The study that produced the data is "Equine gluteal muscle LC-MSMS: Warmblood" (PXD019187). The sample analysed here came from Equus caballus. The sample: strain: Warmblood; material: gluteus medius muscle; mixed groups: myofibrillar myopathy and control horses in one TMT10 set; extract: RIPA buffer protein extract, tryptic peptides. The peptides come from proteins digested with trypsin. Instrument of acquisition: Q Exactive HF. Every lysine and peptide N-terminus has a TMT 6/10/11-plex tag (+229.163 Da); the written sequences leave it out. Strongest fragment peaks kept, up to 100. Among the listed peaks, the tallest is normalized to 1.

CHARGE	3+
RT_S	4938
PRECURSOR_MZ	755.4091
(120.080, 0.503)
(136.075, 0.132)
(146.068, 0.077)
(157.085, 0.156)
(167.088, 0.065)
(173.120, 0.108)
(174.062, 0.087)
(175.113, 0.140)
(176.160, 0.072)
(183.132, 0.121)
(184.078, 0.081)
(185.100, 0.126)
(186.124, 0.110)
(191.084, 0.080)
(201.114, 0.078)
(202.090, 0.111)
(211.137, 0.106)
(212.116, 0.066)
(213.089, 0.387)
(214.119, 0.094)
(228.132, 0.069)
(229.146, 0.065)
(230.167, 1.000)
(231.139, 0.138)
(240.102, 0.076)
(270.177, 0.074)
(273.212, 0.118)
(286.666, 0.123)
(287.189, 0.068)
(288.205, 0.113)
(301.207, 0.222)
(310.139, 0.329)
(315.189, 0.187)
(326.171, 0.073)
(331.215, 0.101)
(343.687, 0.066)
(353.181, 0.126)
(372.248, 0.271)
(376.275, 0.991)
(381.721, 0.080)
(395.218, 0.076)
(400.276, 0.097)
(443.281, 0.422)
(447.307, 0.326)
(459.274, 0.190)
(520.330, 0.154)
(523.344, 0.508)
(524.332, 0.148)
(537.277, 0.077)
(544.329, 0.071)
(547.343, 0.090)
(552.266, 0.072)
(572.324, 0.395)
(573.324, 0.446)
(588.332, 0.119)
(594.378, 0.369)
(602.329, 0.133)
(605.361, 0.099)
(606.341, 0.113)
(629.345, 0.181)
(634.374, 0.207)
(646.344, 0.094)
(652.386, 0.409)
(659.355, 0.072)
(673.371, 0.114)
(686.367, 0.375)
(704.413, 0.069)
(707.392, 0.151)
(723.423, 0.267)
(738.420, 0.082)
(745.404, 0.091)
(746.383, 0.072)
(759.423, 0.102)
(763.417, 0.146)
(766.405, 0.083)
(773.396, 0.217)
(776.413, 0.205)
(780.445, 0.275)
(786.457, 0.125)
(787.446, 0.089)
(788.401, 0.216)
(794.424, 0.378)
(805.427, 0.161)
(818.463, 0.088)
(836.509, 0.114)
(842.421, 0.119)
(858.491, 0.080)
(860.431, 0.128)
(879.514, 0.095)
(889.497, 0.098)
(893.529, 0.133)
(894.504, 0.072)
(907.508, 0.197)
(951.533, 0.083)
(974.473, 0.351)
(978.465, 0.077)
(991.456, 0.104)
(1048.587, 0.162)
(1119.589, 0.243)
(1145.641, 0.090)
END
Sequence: TQFTSLPDPPDIEFAK
Match confidence: near certain, 99%
Modifications: only the fixed ones
Calculated mass: 2263.2142 Da
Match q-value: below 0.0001
Protein match: Nebulin (NEB, F6U1P4)
Residues: 247-262
Observed mass: 2263.205 Da
Residues the ladder does not order: P7-D8, F14-A15
Marked peaks:
immonium F: 120.08
internal PDP: 310.14
internal LPD: 326.17
b1: 331.22
y1: 376.28
b2: 459.27
internal PPDIE: 552.27
y8++: 573.32
b3-H2O: 588.33
y3: 594.38
b3: 606.34
b4: 707.39
y4: 723.42
b5-H2O: 776.41
b5: 794.42
y5: 836.51
a6: 879.51
b6-H2O: 889.50
b6: 907.51
y6: 951.53
y7: 1048.59
b8: 1119.59
y8: 1145.64
Further peaks fit a co-eluting peptide: GPDFLVTEVENGGSLGSK, charge 3, m/z 755.41; its peaks: y3 520.33, b4 646.34, b5 759.42, b6 858.49